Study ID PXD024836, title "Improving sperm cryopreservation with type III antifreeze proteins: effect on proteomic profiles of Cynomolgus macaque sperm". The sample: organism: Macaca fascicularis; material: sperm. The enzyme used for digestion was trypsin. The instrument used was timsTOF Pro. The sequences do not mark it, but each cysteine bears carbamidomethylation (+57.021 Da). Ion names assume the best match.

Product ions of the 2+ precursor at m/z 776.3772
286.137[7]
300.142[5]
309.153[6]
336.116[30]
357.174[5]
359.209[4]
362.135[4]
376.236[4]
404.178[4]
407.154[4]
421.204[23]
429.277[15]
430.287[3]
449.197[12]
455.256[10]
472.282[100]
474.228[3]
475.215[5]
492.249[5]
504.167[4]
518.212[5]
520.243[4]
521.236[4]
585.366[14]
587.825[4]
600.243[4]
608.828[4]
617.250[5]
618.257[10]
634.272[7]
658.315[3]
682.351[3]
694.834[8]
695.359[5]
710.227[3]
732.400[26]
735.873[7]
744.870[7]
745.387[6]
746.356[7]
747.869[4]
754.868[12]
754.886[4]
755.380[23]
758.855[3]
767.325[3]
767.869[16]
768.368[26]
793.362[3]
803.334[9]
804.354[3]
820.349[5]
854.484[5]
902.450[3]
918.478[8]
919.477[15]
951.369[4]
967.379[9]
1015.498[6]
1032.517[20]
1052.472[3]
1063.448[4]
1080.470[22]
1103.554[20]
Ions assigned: 472.282 -> y4; 585.366 -> y5; 732.400 -> y6; 918.478 -> y7; 1032.517 -> y8; 1103.554 -> y9; 608.828 -> y10++; 694.834 -> y12++; 336.116 -> b3; 449.197 -> b4; 520.243 -> b5; 634.272 -> b6; 820.349 -> b7; 967.379 -> b8; 1080.470 -> b9; 455.256 -> y4-NH3; 854.484 -> y7-CH4SO; 1015.498 -> y8-NH3; 617.250 -> b6-NH3; 803.334 -> b7-NH3; 1063.448 -> b9-NH3; 421.204 -> a4; 1052.472 -> a9; 767.869 -> precursor-NH3++; 286.137 -> internal-GDL; 357.174 -> internal-GDLA; 768.368 -> precursor-NH3++ isotope
Rank 1: YGDLANWM(+15.99)IPGK(+43.01)K (highly likely, 85%)
Modified residues: oxidation on M8 and carbamylation on K12
Calculated monoisotopic mass: 1550.7551 Da
Explained intensity: 66%
Precursor neutral mass: 1550.740 Da